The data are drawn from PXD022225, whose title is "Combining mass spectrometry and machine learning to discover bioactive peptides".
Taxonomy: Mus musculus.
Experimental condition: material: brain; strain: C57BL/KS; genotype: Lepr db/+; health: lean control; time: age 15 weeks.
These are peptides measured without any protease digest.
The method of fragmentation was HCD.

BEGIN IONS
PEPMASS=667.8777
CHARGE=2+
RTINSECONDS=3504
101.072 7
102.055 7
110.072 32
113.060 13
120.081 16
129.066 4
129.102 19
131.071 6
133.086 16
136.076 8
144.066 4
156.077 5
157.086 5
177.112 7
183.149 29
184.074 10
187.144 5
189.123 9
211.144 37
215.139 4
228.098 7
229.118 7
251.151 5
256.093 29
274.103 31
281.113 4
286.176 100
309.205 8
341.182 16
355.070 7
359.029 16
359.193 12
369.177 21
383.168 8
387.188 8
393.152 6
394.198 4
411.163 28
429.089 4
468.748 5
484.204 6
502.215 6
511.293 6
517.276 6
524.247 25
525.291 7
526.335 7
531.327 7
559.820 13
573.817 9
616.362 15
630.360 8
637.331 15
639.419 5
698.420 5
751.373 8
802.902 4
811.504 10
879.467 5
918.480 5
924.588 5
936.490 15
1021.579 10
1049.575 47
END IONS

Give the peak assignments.
* 110.072 = immonium H
* 183.149 = internal LP-CO
* 189.123 = y2
* 211.144 = internal LP
* 251.151 = internal HL
* 256.093 = b3-H2O
* 274.103 = b3
* 286.176 = y3
* 383.168 = a4
* 393.152 = b4-H2O
* 411.163 = b4
* 468.748 = b9++
* 524.247 = b5
* 525.291 = b10++
* 531.327 = y10++
* 573.817 = b11++
* 630.360 = b12++
* 637.331 = b6
* 698.420 = y7
* 751.373 = b7
* 811.504 = y8
* 879.467 = b8
* 918.480 = b9-H2O
* 924.588 = y9
* 936.490 = b9
* 1021.579 = a10
* 1049.575 = b10

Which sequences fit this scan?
{"[+42.0106]-GSSHLLNKGLPLG": "secure, 99%"}